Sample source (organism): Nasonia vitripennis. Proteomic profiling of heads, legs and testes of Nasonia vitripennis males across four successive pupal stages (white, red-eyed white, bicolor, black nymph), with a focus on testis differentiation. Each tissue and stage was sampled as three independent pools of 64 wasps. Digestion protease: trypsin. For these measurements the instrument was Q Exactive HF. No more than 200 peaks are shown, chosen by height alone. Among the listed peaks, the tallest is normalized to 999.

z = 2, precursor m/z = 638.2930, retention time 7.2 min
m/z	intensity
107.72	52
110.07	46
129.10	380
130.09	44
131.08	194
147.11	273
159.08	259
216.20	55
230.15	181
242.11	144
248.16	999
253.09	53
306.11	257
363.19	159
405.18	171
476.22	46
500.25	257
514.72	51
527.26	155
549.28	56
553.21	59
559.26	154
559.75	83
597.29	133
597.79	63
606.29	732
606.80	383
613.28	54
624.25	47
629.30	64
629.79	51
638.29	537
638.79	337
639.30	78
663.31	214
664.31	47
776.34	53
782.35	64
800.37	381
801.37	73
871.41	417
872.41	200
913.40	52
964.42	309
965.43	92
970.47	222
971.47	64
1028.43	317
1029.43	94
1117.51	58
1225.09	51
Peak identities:
m/z 110.07: imm(H)
m/z 129.10: y1-H2O
m/z 130.09: y1-NH3
m/z 131.08: a2
m/z 147.11: y1
m/z 159.08: b2
m/z 230.15: y2-H2O
m/z 242.11: b3-CH4SO
m/z 248.16: y2
m/z 253.09: int(HD)
m/z 306.11: b3
m/z 363.19: y3
m/z 405.18: b4
m/z 476.22: b5
m/z 500.25: y4
m/z 514.72: b9++
m/z 527.26: y9-CH4SO++
m/z 549.28: b6-CH4SO
m/z 559.26: y9++
m/z 559.75: y9++ 13C
m/z 606.29: precursor-CH4SO++
m/z 606.80: precursor-CH4SO++ 13C
m/z 613.28: b6
m/z 638.29: precursor++
m/z 638.79: precursor++ 13C
m/z 639.30: precursor++ 13C2
m/z 663.31: y5
m/z 664.31: y5 13C
m/z 776.34: b7
m/z 782.35: y6-H2O
m/z 800.37: y6
m/z 801.37: y6 13C
m/z 871.41: y7
m/z 872.41: y7 13C
m/z 913.40: b8
m/z 964.42: b9-CH4SO
m/z 965.43: b9-CH4SO 13C
m/z 970.47: y8
m/z 971.47: y8 13C
m/z 1028.43: b9
m/z 1029.43: b9 13C
m/z 1117.51: y9
First choice: SAM(ox)VAHYHDTK - almost certain, 99%
Modified residues: oxidation on M3; Theoretical neutral mass: 1274.5714 Da; Precursor error: +0.1 ppm; Explained intensity: 94%; Cleavages seen: 9 of 10; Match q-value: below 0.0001